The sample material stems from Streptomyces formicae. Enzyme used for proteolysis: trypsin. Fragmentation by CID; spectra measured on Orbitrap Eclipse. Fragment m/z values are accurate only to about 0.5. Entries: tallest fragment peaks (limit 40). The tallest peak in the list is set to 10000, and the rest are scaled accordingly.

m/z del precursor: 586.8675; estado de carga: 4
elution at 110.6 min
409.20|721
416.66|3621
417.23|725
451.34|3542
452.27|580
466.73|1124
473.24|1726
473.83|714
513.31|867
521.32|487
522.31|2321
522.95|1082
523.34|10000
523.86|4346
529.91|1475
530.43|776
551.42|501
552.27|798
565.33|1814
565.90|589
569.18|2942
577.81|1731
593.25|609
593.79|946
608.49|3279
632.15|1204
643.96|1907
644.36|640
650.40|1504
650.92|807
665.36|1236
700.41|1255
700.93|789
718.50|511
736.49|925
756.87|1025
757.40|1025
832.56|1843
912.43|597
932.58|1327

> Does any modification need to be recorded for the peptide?
Yes, as follows: a TMTpro tag on the N-terminus and a TMTpro tag on K18.

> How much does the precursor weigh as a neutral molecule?
The expression (m/z − 1.00728) × 4 evaluates to 2343.441 Da.

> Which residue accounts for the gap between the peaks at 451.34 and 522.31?
Subtraction gives 70.97, which matches the residue mass of alanine (A) (71.04).

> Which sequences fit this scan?
- [TMTpro]-ITQAVDILGAILPAAAAK[TMTpro]: 0.99

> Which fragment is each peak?
451.34 y(1), 522.31 y(2), 832.56 y(6), 416.66 y(6)^2+, 529.91 y(8)^2+, 565.33 y(9)^2+, 593.79 y(10)^2+, 650.40 y(11)^2+, 932.58 b(6), 523.34 b(7)^2+, 608.49 b(9)^2+, 643.96 b(10)^2+, 756.87 b(12)^2+, 700.41 b(4)-18 or b(11)^2+, 452.27 y(1) isotope

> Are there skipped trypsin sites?
Count: 0.

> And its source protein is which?
non-specific serine/threonine protein kinase (KY5_3300c, A0A291Q9T1), residues 347 to 364.

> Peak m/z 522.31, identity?
That's y(2) at m/z 522.31, in other words the last 2 residues (AK), charge 1+.

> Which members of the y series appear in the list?
y1, y2, y6, y8, y9, y10 and y11.